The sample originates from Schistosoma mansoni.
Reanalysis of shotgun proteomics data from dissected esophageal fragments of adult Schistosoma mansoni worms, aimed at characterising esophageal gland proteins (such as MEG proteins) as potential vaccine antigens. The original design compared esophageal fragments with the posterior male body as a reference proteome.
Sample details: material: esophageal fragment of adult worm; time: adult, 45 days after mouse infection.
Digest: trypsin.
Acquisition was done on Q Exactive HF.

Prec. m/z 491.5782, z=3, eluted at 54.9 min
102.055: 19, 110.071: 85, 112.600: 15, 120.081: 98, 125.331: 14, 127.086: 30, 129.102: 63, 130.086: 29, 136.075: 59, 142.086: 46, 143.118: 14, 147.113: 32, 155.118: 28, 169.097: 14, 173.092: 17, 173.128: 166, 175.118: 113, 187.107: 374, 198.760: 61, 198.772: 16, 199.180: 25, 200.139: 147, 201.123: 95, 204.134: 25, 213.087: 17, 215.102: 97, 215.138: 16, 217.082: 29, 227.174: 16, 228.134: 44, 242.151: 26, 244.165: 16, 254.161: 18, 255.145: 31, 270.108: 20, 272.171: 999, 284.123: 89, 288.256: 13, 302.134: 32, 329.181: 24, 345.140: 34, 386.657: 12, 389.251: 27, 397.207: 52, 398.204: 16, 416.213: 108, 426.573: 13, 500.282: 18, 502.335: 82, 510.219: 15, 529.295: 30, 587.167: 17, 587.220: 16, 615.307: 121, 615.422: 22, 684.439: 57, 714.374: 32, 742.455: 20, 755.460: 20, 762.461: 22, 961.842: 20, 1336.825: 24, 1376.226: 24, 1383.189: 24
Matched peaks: y1 175.118, y2 272.171, y4 500.282, y5 615.307, y6 714.374, b2 215.102, b3 302.134, y2-H2O 254.161, y2-NH3 255.145, b3-H2O 284.123, b4-H2O 397.207, a2 187.107, SI-CO internal 173.128, SI internal 201.123, DP internal 213.087, TD internal 217.082, IQ internal 242.151, SIQ internal 329.181, QTD internal 345.140
Assignment: DVSIQTDVDLDPR (confident, 99%)
Mods: none; Formula: C61H101N17O25; Precursor error: -1.8 ppm; Backbone bonds with an ion: 7 of 12; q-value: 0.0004; Measured neutral mass: 1471.713 Da; Residues the ladder does not order: D1-V2, I4-D7, L10-D11